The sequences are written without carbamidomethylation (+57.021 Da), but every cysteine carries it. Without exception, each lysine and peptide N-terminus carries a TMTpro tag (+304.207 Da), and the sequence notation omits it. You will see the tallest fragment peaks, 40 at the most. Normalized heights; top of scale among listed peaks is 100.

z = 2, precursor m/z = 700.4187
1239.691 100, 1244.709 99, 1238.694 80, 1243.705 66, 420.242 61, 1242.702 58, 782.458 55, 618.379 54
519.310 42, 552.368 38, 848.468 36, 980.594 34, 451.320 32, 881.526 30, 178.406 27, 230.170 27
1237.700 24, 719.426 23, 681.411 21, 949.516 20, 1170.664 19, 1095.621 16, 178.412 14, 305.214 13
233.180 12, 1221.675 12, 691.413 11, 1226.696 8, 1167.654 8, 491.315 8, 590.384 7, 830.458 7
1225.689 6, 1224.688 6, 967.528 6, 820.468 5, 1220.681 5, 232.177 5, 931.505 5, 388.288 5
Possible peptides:
1. DVVTETK	0.99
PTMs: only the fixed ones
Precursor error: +0.9 ppm
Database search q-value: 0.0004
Organism: Homo sapiens
Precursor neutral mass: 1398.823 Da
Order taken from the database: none
Peak identities:
451.320: y_1
552.368: y_2
681.411: y_3
782.458: y_4
881.526: y_5
980.594: y_6
420.242: b_1
519.310: b_2
618.379: b_3
719.426: b_4
848.468: b_5
949.516: b_6
830.458: b_5-18
931.505: b_6-18
491.315: a_2
590.384: a_3
691.413: p-18^2
305.214: cleaved tag

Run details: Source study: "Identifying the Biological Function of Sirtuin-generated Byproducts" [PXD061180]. The biological material was derived from Homo sapiens. Sample details: strain: HCT116; material: cell lysate; extract: soluble fraction after 48-58 °C heat gradient; multiplexed treatments: water control, O-acetyl-ADP-ribose, ADP-ribose, nicotinamide, NAD, AMP (1 mM each). Peptides were generated by digestion with trypsin. Instrument: Orbitrap Fusion Lumos (fragmentation by HCD).